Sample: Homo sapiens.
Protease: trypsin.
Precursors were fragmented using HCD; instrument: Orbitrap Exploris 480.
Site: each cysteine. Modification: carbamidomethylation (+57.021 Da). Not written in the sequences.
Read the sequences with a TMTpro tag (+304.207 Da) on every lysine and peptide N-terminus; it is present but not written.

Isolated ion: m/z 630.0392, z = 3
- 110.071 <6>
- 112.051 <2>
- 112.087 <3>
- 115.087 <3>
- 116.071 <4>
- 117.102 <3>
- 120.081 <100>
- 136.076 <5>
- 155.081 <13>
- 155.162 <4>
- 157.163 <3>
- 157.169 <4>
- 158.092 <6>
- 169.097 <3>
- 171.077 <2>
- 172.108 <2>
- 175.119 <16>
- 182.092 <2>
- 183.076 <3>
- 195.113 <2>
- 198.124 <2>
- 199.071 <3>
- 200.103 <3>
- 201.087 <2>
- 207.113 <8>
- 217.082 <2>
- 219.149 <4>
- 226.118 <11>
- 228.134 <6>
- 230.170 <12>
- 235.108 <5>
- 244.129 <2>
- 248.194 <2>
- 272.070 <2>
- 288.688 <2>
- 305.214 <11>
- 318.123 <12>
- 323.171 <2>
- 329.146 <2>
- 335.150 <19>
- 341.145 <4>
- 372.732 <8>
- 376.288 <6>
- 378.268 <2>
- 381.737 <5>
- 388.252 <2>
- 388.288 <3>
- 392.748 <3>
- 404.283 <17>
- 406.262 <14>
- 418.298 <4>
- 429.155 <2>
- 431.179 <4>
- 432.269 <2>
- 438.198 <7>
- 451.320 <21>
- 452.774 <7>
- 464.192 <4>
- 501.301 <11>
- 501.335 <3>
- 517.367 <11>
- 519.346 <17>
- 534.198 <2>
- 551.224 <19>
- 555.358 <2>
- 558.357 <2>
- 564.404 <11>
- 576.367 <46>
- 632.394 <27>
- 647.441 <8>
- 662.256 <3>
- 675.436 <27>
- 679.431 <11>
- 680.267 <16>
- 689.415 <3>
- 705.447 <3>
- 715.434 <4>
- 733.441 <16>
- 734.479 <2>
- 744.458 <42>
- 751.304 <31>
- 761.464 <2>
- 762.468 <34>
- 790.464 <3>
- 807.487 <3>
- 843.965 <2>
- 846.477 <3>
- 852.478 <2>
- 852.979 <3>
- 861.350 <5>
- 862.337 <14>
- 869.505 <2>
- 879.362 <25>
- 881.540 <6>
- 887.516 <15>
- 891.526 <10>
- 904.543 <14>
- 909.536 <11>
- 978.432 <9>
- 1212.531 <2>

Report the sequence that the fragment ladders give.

The 3+ precursor ion, m/z 630.0392, has neutral mass 1887.096 Da.

Beginning at water plus a proton (19.018), read the y ions from the C-terminus:
y1 451.320: +432.302 = K(+304.21)
y2 564.404: +113.084 = L/I
y3 679.431: +115.027 = D
y4 807.487: +128.056 = Q
y5 904.543: +97.056 = P
Going from the last y ion to the whole peptide (MH+): 983.56 = a stretch that the mass alone does not identify

b ladder from the N-terminus, baseline proton = 1.007:
b1 404.283: +403.276 = V with the terminal +304.21
b2 517.367: +113.084 = L/I
b3 632.394: +115.027 = D
b4 733.441: +101.047 = T
b6 887.516: +154.075 = perhaps G + P (order unknown)

The complement of y 904.543 lies 97.05 from b 887.516: P

Result: VLDT{154.075}PPQDLK, incomplete where a mass is shown. L stands for leucine or isoleucine, which have the same mass.

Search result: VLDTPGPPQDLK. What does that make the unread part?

PG accounts for the 154.075 gap (calc. 154.074).
Calculated mass 1887.096 Da; observed 1887.096 Da.

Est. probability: 0.99
Annotation: 305.21: tag ion, 376.29: a1, 404.28: b1, 451.32: y1, 452.77: y5++, 501.30: y6++, 517.37: b2, 564.40: y2, 632.39: b3, 679.43: y3, 705.45: a4, 715.43: b4-H2O, 733.44: b4, 790.46: y4-NH3, 807.49: y4, 869.51: b6-H2O, 887.52: b6, 904.54: y5
Looks chimeric with: TLGVSFVQAESECR/3 at m/z 629.66, with 175.12: y1, 335.15: y2, 464.19: y3, 519.35: b2, 551.22: y4, 576.37: b3, 675.44: b4, 680.27: y5, 751.30: y6, 762.47: b5, 879.36: y7, 909.54: b6, 978.43: y8, 1212.53: y10